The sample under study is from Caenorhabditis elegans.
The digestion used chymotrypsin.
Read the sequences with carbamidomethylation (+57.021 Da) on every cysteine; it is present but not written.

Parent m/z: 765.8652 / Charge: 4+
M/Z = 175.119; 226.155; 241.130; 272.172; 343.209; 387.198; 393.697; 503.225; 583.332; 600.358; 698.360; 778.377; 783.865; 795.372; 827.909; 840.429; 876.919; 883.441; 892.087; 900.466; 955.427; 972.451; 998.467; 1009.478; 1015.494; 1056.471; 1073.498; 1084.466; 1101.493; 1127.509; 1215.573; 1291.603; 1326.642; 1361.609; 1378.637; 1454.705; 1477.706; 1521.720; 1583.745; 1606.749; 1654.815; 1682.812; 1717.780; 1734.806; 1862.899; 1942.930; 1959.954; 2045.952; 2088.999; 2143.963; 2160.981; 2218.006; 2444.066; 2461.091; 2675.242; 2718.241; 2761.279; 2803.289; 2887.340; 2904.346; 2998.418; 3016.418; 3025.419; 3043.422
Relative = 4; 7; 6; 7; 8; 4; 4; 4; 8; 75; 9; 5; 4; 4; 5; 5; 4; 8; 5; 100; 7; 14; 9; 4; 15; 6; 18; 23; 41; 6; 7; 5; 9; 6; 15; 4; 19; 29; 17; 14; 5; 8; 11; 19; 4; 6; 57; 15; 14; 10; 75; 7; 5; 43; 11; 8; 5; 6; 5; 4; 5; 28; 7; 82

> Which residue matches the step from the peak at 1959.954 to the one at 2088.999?
The gap amounts to 129.045; the matching residue is glutamate (E) at residue mass 129.043.

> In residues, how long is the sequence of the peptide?
26 residues.

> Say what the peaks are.
175.119 → y1
272.172 → y2
343.209 → y3
600.358 → y5
900.466 → y8
1015.494 → y9
1291.603 → y11
1378.637 → y12
1477.706 → y13
1606.749 → y14
1734.806 → y15
1862.899 → y16
1959.954 → y17
2088.999 → y18
892.087 → y23+++
2803.289 → y24
387.198 → b3
393.697 → b6++
972.451 → b8
1101.493 → b9
1326.642 → b11
1454.705 → b12
1583.745 → b13
1682.812 → b14
2045.952 → b17
2160.981 → b18
2218.006 → b19
2461.091 → b21
2718.241 → b23
583.332 → y5-NH3
698.360 → y6-NH3
883.441 → y8-NH3
998.467 → y9-NH3
1127.509 → y10-NH3
1361.609 → y12-NH3
1717.780 → y15-NH3
1942.930 → y17-NH3
241.130 → b2-NH3
955.427 → b8-NH3
1084.466 → b9-NH3
783.865 → b13-NH3++
876.919 → b15-NH3++
2143.963 → b18-NH3
2444.066 → b21-NH3
1073.498 → a9
1654.815 → a14
226.155 → PK internal

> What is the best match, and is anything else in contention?
1. TRENREGEEPKQEVSFEDGQDTRAPR | 0.99